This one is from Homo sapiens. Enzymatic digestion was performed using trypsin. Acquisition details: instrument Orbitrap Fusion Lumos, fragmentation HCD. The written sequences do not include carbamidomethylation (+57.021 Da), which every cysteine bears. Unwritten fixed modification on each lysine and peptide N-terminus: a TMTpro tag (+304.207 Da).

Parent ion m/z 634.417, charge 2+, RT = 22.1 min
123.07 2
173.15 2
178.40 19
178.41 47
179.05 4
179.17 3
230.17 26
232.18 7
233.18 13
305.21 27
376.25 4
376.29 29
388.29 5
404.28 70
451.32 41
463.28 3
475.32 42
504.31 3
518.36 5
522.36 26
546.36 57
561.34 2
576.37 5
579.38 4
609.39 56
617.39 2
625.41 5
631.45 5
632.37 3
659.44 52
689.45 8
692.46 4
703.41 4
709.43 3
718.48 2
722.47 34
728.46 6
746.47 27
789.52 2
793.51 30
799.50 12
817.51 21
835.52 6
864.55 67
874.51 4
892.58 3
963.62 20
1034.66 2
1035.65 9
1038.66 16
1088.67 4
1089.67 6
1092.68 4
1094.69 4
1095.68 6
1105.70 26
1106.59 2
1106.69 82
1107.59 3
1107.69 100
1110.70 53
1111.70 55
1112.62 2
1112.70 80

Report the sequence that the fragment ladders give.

The precursor sits at m/z 634.417 with charge 2+, so the neutral mass is 1266.819 Da.

y series from the C-terminal end, starting value H2O + H+ (19.018):
y1 451.32: +432.30 = K(+304.21)
y2 522.36: +71.04 = A
y3 609.39: +87.03 = S
y4 722.47: +113.08 = L/I
y5 793.51: +71.04 = A
y6 864.55: +71.04 = A
End of the y ladder to MH+: 403.28 = V with the terminal +304.21

b ladder, read from the N-terminal end, beginning with a proton (1.007):
b1 404.28: +403.27 = V with the terminal +304.21
b2 475.32: +71.04 = A
b3 546.36: +71.04 = A
b4 659.44: +113.08 = L/I
b5 746.47: +87.03 = S
b6 817.51: +71.04 = A
Remaining mass between the last b ion and MH+ - H2O: 432.31 = K(+304.21)

The peptide matched here is VAALSAK; its mass is calculated as 1266.816 Da. The steps do not tell L from I, so the letters chosen there are not shown by the ladders.

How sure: high
Assigned peaks:
m/z 305.21: intact tag
m/z 376.29: a1
m/z 404.28: b1
m/z 451.32: y1
m/z 475.32: b2
m/z 518.36: a3
m/z 522.36: y2
m/z 546.36: b3
m/z 609.39: y3
m/z 625.41: p-H2O^2
m/z 631.45: a4
m/z 659.44: b4
m/z 718.48: a5
m/z 722.47: y4
m/z 728.46: b5-H2O
m/z 746.47: b5
m/z 789.52: a6
m/z 793.51: y5
m/z 799.50: b6-H2O
m/z 817.51: b6
m/z 864.55: y6